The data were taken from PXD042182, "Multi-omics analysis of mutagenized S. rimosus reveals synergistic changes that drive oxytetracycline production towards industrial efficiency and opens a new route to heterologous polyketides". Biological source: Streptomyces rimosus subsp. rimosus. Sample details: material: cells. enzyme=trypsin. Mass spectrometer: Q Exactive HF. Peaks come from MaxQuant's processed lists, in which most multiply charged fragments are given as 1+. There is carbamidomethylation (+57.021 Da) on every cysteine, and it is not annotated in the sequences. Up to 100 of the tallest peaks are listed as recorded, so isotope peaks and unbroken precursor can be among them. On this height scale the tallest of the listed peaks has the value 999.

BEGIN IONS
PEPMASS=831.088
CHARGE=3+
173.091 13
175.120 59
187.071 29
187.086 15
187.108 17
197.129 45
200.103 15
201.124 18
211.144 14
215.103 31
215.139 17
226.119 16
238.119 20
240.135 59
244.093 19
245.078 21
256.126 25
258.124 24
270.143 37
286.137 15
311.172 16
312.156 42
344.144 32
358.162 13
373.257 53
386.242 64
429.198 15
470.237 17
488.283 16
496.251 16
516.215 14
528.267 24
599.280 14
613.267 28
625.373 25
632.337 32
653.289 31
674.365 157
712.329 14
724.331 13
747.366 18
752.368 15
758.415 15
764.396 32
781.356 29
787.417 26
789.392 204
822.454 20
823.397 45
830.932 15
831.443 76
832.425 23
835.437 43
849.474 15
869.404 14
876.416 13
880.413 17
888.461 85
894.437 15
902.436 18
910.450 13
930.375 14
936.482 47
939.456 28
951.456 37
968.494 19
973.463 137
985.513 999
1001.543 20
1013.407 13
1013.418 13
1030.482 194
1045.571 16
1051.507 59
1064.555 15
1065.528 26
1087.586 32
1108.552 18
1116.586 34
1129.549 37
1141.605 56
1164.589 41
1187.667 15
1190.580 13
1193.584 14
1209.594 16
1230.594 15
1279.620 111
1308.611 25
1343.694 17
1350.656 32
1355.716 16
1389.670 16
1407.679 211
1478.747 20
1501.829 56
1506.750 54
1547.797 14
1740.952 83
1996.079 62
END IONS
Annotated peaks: 173.091 int(AT), 175.120 y1, 187.071 int(DA), 187.108 a2, 197.129 int(VP), 215.103 b2, 244.093 int(DAG), 245.078 int(DE), 312.156 int(PVD), 344.144 b3, 358.162 int(DEL), 373.257 y3, 429.198 int(DELA), 488.283 y4, 528.267 b5, 613.267 int(PVDWD), 674.365 y5, 712.329 int(PVDWDV), 764.396 b7, 789.392 y6, 835.437 b8, 888.461 y7, 936.482 b9, 968.494 y8-NH3, 985.513 y8, 1051.507 b10, 1141.605 y10, 1164.589 b11, 1279.620 b12, 1350.656 b13, 1389.670 b14-H2O, 1407.679 b14, 1478.747 a15, 1506.750 b15
Call: VDELAVHATDLDAGVPVDWDVVR (confidence 99%)
Molecular formula: C110H171N29O37 | Matched intensity: 59% | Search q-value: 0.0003 | From protein: Metal-dependent HD superfamily phosphohydrolase (SRIMR7_16130, A0ABY3Z0V7) | Location: 101-123 | Residues the ladder does not order: V1-D2, L4-A5, V6-H7